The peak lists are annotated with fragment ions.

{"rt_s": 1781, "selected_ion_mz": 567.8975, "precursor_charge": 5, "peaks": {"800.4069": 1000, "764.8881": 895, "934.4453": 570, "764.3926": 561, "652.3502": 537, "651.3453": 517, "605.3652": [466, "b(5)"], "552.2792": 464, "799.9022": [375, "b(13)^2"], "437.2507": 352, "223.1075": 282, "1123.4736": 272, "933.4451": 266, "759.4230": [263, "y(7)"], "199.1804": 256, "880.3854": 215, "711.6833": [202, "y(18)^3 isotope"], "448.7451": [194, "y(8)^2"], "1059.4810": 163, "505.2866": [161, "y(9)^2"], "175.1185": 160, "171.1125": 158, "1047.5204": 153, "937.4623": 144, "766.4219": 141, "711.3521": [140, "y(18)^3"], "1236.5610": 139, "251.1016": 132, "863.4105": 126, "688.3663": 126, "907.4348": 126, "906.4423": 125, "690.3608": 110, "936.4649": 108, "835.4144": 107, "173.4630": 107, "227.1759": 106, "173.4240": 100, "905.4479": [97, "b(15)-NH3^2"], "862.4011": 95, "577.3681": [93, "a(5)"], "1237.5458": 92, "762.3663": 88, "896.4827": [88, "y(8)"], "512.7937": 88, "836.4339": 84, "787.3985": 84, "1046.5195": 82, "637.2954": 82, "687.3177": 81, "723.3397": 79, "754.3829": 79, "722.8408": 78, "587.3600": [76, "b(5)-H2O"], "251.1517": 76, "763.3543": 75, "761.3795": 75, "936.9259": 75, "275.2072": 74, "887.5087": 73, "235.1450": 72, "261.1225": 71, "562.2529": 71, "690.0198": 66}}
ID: KIISYVSEDRPM[Oxidation]YIDIHAAEDLIK (very likely)
Mods: oxidation on M12; Molecular formula: C127H203N31O40S; Calculated monoisotopic mass: 2834.4524 Da; Error: -0.5 ppm; Share of listed intensity explained: 17%; Protein's organism: Fusobacterium nucleatum; Order taken from the database: K1-Y5, S7-Y13, I14-D15, A18-K24

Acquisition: Sample from Fusobacterium nucleatum subsp. nucleatum ATCC 23726. Experimental condition: strain: ATCC 23726. Cleavage enzyme: trypsin. Instrument used: Orbitrap Fusion. Fragmentation used: HCD.